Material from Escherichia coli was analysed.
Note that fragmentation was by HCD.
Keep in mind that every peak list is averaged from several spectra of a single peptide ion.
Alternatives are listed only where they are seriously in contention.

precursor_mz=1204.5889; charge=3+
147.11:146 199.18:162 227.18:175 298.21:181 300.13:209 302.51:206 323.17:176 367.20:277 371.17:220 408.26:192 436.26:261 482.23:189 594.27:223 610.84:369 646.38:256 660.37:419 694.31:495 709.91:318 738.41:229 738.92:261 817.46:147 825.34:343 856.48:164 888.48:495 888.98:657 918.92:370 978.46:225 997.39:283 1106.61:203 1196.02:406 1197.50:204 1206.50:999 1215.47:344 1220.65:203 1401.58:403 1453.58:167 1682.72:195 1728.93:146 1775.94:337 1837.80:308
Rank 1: IIAVGHQHHLNVVGWNPGPALSVSMGDMPDDGYK (99%)
Modifications: none; Formula: C160H243N45O47S2; Theoretical neutral mass: 3610.7449 Da; Order not shown by the fragments: V4-H8, H9-L10, W15-N16, P17-G18, P19-L21, S22-V23, S24-M25, G26-D27, P29-D30, G32-Y33
Fragment ions:
147.11 y1
199.18 a2
227.18 b2
298.21 b3
323.17 int. PGPA
367.20 y3
436.26 int. PGPAL
482.23 y4
610.84 b11++
660.37 b12++
694.31 y6
709.91 b13++
738.41 b14++
738.92 b14++ M+1
825.34 y7
856.48 b8
888.48 b16++
888.98 b16++ M+1
918.92 y18++
997.39 y9
1106.61 b10
1215.47 y11
1220.65 b11
1401.58 y13
1682.72 y16
1775.94 b16